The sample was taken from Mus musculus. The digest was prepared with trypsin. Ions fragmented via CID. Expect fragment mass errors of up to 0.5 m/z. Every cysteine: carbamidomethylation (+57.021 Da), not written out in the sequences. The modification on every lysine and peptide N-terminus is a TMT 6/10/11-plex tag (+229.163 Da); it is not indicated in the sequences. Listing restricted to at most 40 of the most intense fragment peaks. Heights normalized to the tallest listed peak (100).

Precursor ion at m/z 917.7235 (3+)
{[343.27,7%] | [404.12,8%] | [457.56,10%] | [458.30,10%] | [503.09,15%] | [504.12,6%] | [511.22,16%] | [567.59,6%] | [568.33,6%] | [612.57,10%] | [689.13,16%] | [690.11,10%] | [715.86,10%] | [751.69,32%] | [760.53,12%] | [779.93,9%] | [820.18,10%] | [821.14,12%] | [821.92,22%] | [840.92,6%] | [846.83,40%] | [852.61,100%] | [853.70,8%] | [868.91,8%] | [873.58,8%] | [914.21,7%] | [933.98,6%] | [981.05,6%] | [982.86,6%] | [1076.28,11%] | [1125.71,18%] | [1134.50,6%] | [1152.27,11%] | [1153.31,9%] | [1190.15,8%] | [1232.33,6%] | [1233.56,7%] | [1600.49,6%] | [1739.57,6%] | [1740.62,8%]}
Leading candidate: LPAPQEDT(ph)AS(ph)EAGT(ph)PQGEVQTR - moderate
Fragment ions:
343.27: b1
404.12: y3
457.56: y8²⁺
503.09: y4
504.12: y4+i
511.22: b3
612.57: y11²⁺
689.13: y6
715.86: b11-H3PO4²⁺
751.69: b12-H3PO4²⁺ or y13-NH3²⁺
760.53: y13²⁺
779.93: b13-H3PO4²⁺
820.18: b13-H2O²⁺ or b13-NH3²⁺
914.21: y8
982.86: b16-H3PO4²⁺
1076.28: b18-H3PO4²⁺
1125.71: b19-H3PO4²⁺
1134.50: b9-H3PO4
1152.27: y10
1153.31: y10+i
1232.33: b9
1739.57: b14-H3PO4